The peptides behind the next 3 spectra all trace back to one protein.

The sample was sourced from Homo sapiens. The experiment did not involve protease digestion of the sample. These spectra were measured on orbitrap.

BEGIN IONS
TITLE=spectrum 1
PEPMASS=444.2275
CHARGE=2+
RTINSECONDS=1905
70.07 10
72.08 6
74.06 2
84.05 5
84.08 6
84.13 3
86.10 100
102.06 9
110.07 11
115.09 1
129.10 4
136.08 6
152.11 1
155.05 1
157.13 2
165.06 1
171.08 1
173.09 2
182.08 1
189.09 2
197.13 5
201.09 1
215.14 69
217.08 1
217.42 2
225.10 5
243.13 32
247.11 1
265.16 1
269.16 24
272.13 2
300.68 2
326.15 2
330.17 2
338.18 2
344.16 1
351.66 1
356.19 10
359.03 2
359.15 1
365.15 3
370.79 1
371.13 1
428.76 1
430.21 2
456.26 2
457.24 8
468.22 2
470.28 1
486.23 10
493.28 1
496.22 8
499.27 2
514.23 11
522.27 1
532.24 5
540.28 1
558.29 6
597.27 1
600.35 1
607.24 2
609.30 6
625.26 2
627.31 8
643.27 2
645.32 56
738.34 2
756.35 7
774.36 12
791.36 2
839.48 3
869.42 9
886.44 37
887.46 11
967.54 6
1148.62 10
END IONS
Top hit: LESTTSHI
How sure: almost certain
Other contenders: n/a
Annotated peaks: immonium T (74.06); immonium E-H2O (84.05); immonium L/I (86.10); immonium E (102.06); immonium H (110.07); internal-ST-H2O (171.08); internal-ST (189.09); a2 (215.14); internal-ES (217.08); internal-SH (225.10); b2 (243.13); y2 (269.16); internal-TSH (326.15); b3 (330.17); y3-H2O (338.18); y3 (356.19); y4 (457.24); y5-H2O (540.28); y5 (558.29); y6-H2O (627.31); y6 (645.32); b7-H2O (738.34); b7 (756.35); y7 (774.36)

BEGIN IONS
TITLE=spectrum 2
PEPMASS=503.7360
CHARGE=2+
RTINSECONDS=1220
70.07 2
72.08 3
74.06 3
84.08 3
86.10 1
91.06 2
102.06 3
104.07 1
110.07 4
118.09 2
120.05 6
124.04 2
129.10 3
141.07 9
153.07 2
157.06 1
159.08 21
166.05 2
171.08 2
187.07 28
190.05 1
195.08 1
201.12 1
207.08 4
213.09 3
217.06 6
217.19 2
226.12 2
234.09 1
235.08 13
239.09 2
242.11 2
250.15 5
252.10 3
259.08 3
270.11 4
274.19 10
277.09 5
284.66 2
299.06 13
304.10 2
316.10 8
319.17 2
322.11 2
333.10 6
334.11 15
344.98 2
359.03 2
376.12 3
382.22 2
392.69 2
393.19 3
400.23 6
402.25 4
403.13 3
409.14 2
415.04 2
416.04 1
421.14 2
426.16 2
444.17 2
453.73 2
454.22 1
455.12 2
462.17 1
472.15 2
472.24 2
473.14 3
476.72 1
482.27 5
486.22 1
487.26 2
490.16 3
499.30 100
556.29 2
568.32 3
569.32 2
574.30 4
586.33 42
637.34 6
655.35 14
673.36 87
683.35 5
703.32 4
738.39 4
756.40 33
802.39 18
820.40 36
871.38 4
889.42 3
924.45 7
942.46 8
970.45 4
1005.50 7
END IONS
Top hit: GEM[+15.9949]SSPQRV
How sure: almost certain
Other contenders: n/a
Annotated peaks: immonium P (70.07); immonium V (72.08); immonium E (102.06); y1 (118.09); a2 (159.08); b2 (187.07); internal-M[+15.9949]S-CO (207.08); internal-M[+15.9949]S-H2O (217.06); internal-PQ (226.12); internal-M[+15.9949]S (235.08); y4++ (250.15); internal-EM[+15.9949]-H2O (259.08); b3-CH4SO (270.11); y2 (274.19); internal-EM[+15.9949] (277.09); y5-H2O++ (284.66); internal-M[+15.9949]SS-H2O (304.10); b3-H2O (316.10); internal-M[+15.9949]SS (322.11); b3 (334.11); internal-PQR (382.22); y3 (402.25); b4-H2O (403.13); b4 (421.14); b5-CH4SO (444.17); y4-NH3 (482.27); b5-H2O (490.16); y4 (499.30); y5-H2O (568.32); y5 (586.33); y6-H2O (655.35); y6 (673.36); y7-CH4SO (756.40); y7-H2O (802.39); y7 (820.40); b8-H2O (871.38)

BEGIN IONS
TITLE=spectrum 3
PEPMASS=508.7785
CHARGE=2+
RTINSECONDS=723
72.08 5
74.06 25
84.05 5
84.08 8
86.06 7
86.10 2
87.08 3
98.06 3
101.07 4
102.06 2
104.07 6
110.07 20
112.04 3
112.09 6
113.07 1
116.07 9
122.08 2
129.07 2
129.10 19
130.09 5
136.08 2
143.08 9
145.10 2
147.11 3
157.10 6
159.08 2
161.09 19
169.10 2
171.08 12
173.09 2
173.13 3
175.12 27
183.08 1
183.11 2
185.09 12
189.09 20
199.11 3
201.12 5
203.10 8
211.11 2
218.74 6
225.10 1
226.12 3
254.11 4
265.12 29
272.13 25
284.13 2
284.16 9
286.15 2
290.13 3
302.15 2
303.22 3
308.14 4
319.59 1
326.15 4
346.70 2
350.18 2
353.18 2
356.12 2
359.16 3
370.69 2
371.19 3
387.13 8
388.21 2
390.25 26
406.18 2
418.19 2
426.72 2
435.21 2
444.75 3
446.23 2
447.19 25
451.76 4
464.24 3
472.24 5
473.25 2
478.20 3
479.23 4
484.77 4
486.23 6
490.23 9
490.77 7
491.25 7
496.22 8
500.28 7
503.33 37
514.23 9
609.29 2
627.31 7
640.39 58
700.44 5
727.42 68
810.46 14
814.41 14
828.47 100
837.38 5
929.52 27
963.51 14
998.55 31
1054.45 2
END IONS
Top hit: STTSHISKR
How sure: almost certain
Other contenders: n/a
Annotated peaks: immonium T (74.06); immonium K-NH3 (84.08); immonium L/I (86.10); immonium H (110.07); immonium R-NH3 (112.09); a2 (161.09); b2-H2O (171.08); internal-IS-CO (173.13); y1 (175.12); internal-IS-H2O (183.11); internal-TT-H2O (185.09); b2 (189.09); internal-IS (201.12); internal-TT (203.10); b3-H2O (272.13); b3 (290.13); y2 (303.22); internal-TSH (326.15); b4-H2O (359.16); y3 (390.25); a5 (486.23); b5-H2O (496.22); y4 (503.33); b5 (514.23); b6-H2O (609.29); b6 (627.31); y5 (640.39); y6 (727.42); y7-H2O (810.46); y7 (828.47); y8 (929.52)

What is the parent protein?
Paxillin (PXN, P49023).

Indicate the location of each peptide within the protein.
LESTTSHI (11-18), STTSHISKR (13-21), GEMSSPQRV (240-248).

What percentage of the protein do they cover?
Covered residues: 20/591 (3%).